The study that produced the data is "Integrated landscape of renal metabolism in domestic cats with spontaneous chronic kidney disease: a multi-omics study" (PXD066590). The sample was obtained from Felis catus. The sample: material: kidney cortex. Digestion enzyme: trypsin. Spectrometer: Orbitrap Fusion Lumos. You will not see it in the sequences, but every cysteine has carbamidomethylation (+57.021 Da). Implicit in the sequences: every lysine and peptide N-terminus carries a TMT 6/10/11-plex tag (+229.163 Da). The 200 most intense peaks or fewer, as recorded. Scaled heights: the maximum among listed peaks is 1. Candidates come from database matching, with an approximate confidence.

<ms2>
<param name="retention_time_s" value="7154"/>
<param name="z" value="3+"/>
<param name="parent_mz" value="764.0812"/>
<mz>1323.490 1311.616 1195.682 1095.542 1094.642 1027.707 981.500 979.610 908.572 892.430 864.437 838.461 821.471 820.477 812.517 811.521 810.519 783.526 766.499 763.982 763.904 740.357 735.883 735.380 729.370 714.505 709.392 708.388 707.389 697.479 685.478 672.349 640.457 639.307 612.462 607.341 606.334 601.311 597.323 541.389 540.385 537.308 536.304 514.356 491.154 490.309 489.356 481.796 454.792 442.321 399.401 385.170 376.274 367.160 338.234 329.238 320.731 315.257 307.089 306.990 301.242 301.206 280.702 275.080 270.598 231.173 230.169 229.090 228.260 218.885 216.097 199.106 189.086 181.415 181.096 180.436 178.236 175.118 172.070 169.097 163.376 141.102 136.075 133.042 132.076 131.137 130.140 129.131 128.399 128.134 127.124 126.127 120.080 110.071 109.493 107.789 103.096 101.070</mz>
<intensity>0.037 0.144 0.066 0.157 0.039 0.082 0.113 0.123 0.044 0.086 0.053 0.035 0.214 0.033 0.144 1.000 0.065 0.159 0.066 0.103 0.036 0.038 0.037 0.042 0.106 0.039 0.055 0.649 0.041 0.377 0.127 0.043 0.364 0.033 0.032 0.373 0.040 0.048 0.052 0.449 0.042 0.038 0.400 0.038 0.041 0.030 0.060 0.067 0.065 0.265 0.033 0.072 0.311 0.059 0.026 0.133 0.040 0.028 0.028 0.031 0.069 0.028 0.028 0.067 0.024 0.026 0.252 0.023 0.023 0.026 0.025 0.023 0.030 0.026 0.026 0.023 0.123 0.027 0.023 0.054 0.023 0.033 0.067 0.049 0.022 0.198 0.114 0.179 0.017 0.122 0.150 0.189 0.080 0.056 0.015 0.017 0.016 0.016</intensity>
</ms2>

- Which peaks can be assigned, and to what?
  376.27 y1
536.30 y2
607.34 y3
708.39 y4
821.47 y5
981.50 y6
1095.54 y7
1311.62 y9
740.36 y11++
329.24 b1
442.32 b2
541.39 b3
640.46 b4
697.48 b5
811.52 b6
908.57 b7
979.61 b8
1094.64 b9
1195.68 b10
301.24 a1
612.46 a4
783.53 a6
141.10 internal PA-CO
169.10 internal PA
172.07 internal GN
216.10 internal TN
275.08 internal NC
385.17 internal PAN[+0.9840]T
491.15 internal N[+0.9840]TNC
133.04 immonium C(cam)
230.17 intact tag
126.13 reporter ion
127.12 reporter ion
128.13 reporter ion
129.13 reporter ion
130.14 reporter ion
131.14 reporter ion
231.17 intact tag isotope
537.31 y2 isotope
709.39 y4 isotope
812.52 b6 isotope

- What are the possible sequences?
  VIVVGNPAN[+0.9840]TNCLTACK 98%